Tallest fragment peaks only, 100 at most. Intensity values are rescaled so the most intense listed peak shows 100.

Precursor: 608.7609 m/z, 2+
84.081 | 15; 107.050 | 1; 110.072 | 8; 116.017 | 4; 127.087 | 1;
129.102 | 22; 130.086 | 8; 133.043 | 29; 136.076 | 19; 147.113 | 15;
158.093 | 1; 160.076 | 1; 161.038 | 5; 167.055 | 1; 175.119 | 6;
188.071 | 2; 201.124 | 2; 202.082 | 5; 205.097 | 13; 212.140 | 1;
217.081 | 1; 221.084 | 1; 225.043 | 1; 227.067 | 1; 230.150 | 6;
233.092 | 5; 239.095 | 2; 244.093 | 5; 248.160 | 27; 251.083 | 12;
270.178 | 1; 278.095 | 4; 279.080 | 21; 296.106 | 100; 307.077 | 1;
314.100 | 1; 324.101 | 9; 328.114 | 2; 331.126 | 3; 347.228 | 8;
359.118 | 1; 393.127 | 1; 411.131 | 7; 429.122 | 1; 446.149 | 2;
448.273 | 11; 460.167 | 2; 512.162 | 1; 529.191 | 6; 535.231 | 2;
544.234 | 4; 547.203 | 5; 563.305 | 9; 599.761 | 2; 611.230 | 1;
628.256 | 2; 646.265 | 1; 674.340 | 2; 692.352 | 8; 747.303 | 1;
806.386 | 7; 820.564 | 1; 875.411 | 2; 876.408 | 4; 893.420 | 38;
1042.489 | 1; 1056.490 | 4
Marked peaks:
147.113	y1 +K
248.160	y2 +T
347.228	y3 +V
448.273	y4 +T
563.305	y5 +D
692.352	y6 +E
806.386	y7 +N
893.420	y8 +S
1056.490	y9 +Y
324.101	b2 +C[Carbamidomethyl]Y
411.131	b3 +S
129.102	y1-H2O
130.086	y1-NH3
230.150	y2-H2O
674.340	y6-H2O
875.411	y8-H2O
393.127	b3-H2O
133.043	a1
296.106	a2
599.761	precursor-H2O^2+
201.124	internal-TV
202.082	internal-SN
217.081	internal-DT
244.093	internal-NE
331.126	internal-SNE
359.118	internal-NED
446.149	internal-SNED
460.167	internal-NEDT
84.081	immonium K-NH3
136.076	immonium Y
Peptide candidates:
#1 C[Carbamidomethyl]YSNEDTVTK [0.99]
PTMs: carbamidomethylation on C1 | Theoretical neutral mass: 1215.5078 Da | Mass error: -0.4 ppm | Explained intensity: 73% | Cleavages seen: 9 of 9 | Protein match: Elongation factor-1 gamma (DPMN_094530, A0A9D4L4W7) | Protein positions: 220-229 | Taxon: Dreissena polymorpha | Measured neutral mass: 1215.507 Da

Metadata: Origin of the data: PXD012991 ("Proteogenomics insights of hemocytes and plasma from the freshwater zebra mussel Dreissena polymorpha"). The sample comes from Dreissena polymorpha. The peptides come from proteins digested with trypsin. Acquired on Q Exactive.